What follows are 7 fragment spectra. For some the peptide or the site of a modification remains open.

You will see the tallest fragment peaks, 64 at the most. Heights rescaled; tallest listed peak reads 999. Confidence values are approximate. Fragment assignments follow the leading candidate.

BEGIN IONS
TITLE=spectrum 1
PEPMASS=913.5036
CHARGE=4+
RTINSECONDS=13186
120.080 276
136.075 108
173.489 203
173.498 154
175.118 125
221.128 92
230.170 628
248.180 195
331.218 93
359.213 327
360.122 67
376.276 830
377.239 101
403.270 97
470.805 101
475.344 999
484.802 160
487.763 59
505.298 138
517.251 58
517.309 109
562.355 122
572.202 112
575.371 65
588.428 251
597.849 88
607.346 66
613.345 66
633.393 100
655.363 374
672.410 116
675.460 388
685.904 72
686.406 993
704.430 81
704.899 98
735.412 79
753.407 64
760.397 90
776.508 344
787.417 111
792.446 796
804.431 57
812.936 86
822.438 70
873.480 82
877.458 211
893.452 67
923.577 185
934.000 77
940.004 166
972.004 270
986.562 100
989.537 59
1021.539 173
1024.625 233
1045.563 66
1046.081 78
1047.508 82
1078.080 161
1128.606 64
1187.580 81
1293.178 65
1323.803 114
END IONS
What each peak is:
m/z 376.276: y1 +K(tmt)
m/z 475.344: y2 +V
m/z 588.428: y3 +I
m/z 675.460: y4 +S
m/z 776.508: y5 +T
m/z 923.577: y6 +F
m/z 1024.625: y7 +T
m/z 562.355: y8^2 +V
m/z 359.213: b1 +(tmt)-E
m/z 787.417: b5
m/z 686.406: b8^2 +VQK(tmt)
m/z 792.446: b10^2 +PD
m/z 972.004: b13^2 +PM(ox)D
m/z 1021.539: b14^2 +V
m/z 1078.080: b15^2 +L
m/z 1128.606: b16^2 +T
m/z 331.218: a1
m/z 360.122: internal-DPM(ox)
m/z 572.202: internal-PDPM(ox)D
m/z 120.080: immonium F
m/z 230.170: intact tag
Best candidate: (tmt)-EPPSFVQK(tmt)PDPM(ox)DVLTGTNVTFTSIVK(tmt), 0.99
Elemental formula: C157[13C]12H271N34[15N]3O49S
Bonds covered: 16 of 26
Protein: Titin (A0A480SN35)

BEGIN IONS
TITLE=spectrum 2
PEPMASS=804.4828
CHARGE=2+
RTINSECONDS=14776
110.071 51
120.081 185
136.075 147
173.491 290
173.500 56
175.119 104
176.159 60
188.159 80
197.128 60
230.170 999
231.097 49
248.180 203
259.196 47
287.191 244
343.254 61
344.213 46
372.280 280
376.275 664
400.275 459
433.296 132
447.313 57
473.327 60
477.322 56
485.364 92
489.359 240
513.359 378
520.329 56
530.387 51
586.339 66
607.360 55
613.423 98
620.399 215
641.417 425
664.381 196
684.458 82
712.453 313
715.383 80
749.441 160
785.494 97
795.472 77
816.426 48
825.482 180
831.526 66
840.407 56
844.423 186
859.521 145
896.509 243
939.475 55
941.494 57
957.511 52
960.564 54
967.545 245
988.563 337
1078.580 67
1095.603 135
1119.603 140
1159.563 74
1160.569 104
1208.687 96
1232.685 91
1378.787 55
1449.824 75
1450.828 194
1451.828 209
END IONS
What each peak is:
m/z 376.275: y1 +K(tmt)
m/z 489.359: y2 +L
m/z 620.399: y3 +M
m/z 749.441: y4 +E
m/z 896.509: y5 +F
m/z 967.545: y6 +A
m/z 1095.603: y7 +Q
m/z 1208.687: y8 +L
m/z 287.191: b1 +(tmt)-G
m/z 400.275: b2 +L
m/z 513.359: b3 +L
m/z 641.417: b4 +Q
m/z 712.453: b5 +A
m/z 859.521: b6 +F
m/z 988.563: b7 +E
m/z 1119.603: b8 +M
m/z 1232.685: b9 +L
m/z 1078.580: y7-NH3
m/z 259.196: a1
m/z 372.280: a2
m/z 485.364: a3
m/z 613.423: a4
m/z 684.458: a5
m/z 831.526: a6
m/z 960.564: a7
m/z 795.472: prec-H2O^2
m/z 120.081: immonium F
m/z 230.170: intact tag
Best candidate: (tmt)-GLLQAFEMLK(tmt), 0.99
Elemental formula: C69[13C]8H128N14[15N]2O18S
Bonds covered: 9 of 9
Protein: Titin (A0A480SN35)

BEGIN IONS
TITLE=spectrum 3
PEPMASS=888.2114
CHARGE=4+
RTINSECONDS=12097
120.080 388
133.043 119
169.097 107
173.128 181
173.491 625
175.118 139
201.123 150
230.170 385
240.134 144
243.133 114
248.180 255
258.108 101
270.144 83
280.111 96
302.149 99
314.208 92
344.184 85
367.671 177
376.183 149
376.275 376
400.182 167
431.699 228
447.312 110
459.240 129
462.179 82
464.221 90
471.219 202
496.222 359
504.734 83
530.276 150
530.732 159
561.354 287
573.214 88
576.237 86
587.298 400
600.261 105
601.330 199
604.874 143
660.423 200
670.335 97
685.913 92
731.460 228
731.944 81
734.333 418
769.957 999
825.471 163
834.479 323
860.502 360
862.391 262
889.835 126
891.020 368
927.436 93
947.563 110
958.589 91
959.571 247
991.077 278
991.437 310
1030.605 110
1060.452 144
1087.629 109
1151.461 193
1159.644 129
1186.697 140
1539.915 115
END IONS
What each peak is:
m/z 175.118: y1 +R
m/z 601.330: y5
m/z 958.589: y6 +K(tmt)
m/z 1087.629: y7 +E
m/z 1186.697: y8 +V
m/z 685.913: y10^2 +AI
m/z 769.957: y12^2 +PA
m/z 834.479: y13^2 +E
m/z 891.020: y14^2 +L
m/z 947.563: y15^2 +I
m/z 991.077: y16^2 +S
m/z 459.240: b2 +(tmt)-ND
m/z 530.276: b3 +A
m/z 587.298: b4 +G
m/z 734.333: b5 +M(ox)
m/z 862.391: b6 +Q
m/z 991.437: b7 +E
m/z 1151.461: b8 +C(cam)
m/z 825.471: y13-H2O^2
m/z 670.335: b5-CH4SO
m/z 927.436: b7-CH4SO
m/z 169.097: internal-PA
m/z 173.128: internal-TV-CO
m/z 201.123: internal-TV
m/z 240.134: internal-PAA
m/z 243.133: internal-LE
m/z 258.108: internal-QE
m/z 314.208: internal-SIL
m/z 120.080: immonium F
m/z 133.043: immonium C(cam)
m/z 230.170: intact tag
Best candidate: (tmt)-NDAGM(ox)QEC(cam)FATVSILEPAAIVEK(tmt)PESIR, 0.99
Elemental formula: C148[13C]8H255N37[15N]2O50S2
Bonds covered: 18 of 27
Protein: Titin (A0A480SN35)

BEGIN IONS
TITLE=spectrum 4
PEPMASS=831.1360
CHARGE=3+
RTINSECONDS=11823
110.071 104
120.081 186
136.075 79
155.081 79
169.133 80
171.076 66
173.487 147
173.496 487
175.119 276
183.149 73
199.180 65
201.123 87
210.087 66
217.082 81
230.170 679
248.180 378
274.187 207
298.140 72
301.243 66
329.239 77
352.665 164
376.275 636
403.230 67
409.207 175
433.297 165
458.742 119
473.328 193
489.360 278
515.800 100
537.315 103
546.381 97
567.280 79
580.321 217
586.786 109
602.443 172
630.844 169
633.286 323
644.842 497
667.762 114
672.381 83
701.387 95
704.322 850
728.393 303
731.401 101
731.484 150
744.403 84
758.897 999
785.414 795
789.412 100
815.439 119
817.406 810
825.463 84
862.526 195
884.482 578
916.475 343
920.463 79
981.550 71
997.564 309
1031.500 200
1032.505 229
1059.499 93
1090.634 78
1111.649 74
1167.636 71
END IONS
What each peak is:
m/z 376.275: y1 +K(tmt)
m/z 489.360: y2 +L
m/z 602.443: y3 +L
m/z 731.484: y4 +E
m/z 862.526: y5 +M
m/z 1090.634: y7 +DI
m/z 731.401: y10^2 +EEI
m/z 515.800: b6^2
m/z 580.321: b7^2 +E
m/z 644.842: b8^2 +E
m/z 701.387: b9^2 +I
m/z 758.897: b10^2 +D
m/z 815.439: b11^2 +I
m/z 825.463: prec-NH3^3
m/z 230.170: intact tag
Best candidate: (tmt)-K(tmt)GAGEEEEIDIMELLK(tmt), 0.99
Elemental formula: C101[13C]12H190N21[15N]3O35S
Bonds covered: 10 of 15
Protein: Titin (A0A480SN35)
Probable co-eluting peptide: (tmt)-GGC(cam)EAIVDTGTSLIVGPVEEVR, 3+, precursor 829.77. Ions: y1 175.119, y2 274.187, y3 403.230, b4 633.286, b5 704.322, y6 728.393, y7 785.414, b6 817.406, y8 884.482, b7 916.475, y9 997.564, b8 1031.500

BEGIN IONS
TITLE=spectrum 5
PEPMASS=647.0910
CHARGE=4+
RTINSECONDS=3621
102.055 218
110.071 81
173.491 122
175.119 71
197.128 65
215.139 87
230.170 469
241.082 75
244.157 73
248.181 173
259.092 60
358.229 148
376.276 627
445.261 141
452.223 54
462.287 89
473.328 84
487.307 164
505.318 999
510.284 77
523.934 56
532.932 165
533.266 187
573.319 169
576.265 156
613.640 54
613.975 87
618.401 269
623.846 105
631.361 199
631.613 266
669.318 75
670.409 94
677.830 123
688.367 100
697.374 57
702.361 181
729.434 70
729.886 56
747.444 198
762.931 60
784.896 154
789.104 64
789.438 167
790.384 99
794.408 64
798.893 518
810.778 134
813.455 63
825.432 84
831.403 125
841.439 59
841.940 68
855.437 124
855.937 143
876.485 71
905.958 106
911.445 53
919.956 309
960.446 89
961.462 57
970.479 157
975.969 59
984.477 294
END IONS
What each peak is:
m/z 376.276: y1 +K(tmt)
m/z 505.318: y2 +E
m/z 618.401: y3 +I
m/z 747.444: y4 +E
m/z 876.485: y5 +E
m/z 762.931: y10^2
m/z 813.455: y11^2 +T
m/z 358.229: b1 +(tmt)-Q
m/z 445.261: b2 +S
m/z 573.319: b3 +Q
m/z 702.361: b4 +E
m/z 831.403: b5 +E
m/z 960.446: b6 +E
m/z 677.830: b9^2 +THR
m/z 452.223: b9^3
m/z 798.893: b11^2 +LE
m/z 532.932: b11^3
m/z 855.437: b12^2 +I
m/z 919.956: b13^2 +E
m/z 613.640: b13^3
m/z 984.477: b14^2 +E
m/z 487.307: y2-H2O
m/z 244.157: y2-H2O^2
m/z 729.434: y4-H2O
m/z 669.318: b9-NH3^2
m/z 790.384: b11-NH3^2
m/z 911.445: b13-NH3^2
m/z 975.969: b14-NH3^2
m/z 241.082: internal-EE-H2O
m/z 259.092: internal-EE
m/z 102.055: immonium E
m/z 110.071: immonium H
m/z 230.170: intact tag
m/z 533.266: b11^3 isotope
m/z 613.975: b13^3 isotope
m/z 855.937: b12^2 isotope
Best candidate: (tmt)-QSQEEETHRLEIEEIEK(tmt), 0.99
Elemental formula: C104[13C]8H183N27[15N]2O40
Bonds covered: 14 of 16
Protein: Titin (A0A480SN35)

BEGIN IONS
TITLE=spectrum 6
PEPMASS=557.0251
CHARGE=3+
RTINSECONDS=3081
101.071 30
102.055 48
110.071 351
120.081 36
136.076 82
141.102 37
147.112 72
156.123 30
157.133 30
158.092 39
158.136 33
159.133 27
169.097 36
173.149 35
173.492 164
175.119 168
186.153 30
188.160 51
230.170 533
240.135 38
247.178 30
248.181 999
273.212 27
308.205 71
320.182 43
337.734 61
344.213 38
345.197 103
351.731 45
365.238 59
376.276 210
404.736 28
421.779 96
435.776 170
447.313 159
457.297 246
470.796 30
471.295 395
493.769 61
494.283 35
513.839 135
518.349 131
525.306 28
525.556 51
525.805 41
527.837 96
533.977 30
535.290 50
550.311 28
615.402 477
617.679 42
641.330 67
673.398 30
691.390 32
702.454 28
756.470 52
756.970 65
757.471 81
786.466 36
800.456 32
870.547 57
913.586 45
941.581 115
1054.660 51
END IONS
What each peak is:
m/z 376.276: y1 +K(tmt)
m/z 447.313: y2 +A
m/z 518.349: y3 +A
m/z 615.402: y4 +P
m/z 308.205: y4^2
m/z 345.197: b1 +(tmt)-D
m/z 702.454: b2 +K(tmt)
m/z 351.731: b2^2
m/z 870.547: b4 +PA
m/z 435.776: b4^2
m/z 941.581: b5 +A
m/z 471.295: b5^2
m/z 1054.660: b6 +I
m/z 527.837: b6^2
m/z 913.586: a5
m/z 240.135: internal-PAA
m/z 230.170: intact tag
Best candidate: (tmt)-DK(tmt)PAAIPAAK(tmt), 0.98
Elemental formula: C68[13C]12H136N15[15N]3O19
Bonds covered: 8 of 9
Protein: Titin (A0A480SN35)

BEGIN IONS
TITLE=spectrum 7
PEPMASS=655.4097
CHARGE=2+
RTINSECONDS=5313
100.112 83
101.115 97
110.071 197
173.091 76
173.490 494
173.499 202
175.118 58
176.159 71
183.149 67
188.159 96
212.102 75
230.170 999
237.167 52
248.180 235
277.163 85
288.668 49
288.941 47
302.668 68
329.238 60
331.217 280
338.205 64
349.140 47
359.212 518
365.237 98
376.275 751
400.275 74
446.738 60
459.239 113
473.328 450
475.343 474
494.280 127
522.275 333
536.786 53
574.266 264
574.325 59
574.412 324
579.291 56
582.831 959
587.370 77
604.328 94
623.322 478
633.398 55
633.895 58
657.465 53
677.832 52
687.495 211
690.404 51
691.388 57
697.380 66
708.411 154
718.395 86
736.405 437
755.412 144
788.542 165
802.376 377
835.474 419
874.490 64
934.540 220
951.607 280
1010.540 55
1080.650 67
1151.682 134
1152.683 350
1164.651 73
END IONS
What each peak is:
m/z 376.275: y1 +K(tmt)
m/z 475.343: y2 +V
m/z 574.412: y3 +V
m/z 687.495: y4 +I
m/z 788.542: y5 +T
m/z 951.607: y6 +Y
m/z 359.212: b1 +(tmt)-E
m/z 522.275: b2 +Y
m/z 623.322: b3 +T
m/z 736.405: b4 +I
m/z 835.474: b5 +V
m/z 934.540: b6 +V
m/z 718.395: b4-H2O
m/z 331.217: a1
m/z 494.280: a2
m/z 708.411: a4
m/z 230.170: intact tag
Best candidate: (tmt)-EYTIVVK(tmt), 0.50; else (tmt)-EYTLVVK(tmt), 0.50
These differ only by I and L, which have the same mass.

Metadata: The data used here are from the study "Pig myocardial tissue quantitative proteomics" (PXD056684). Biological source: Sus scrofa domesticus. Experimental condition: strain: Large White; material: myocardial tissue. For digestion, trypsin was used. Mass spectrometer Orbitrap Fusion, fragmentation HCD.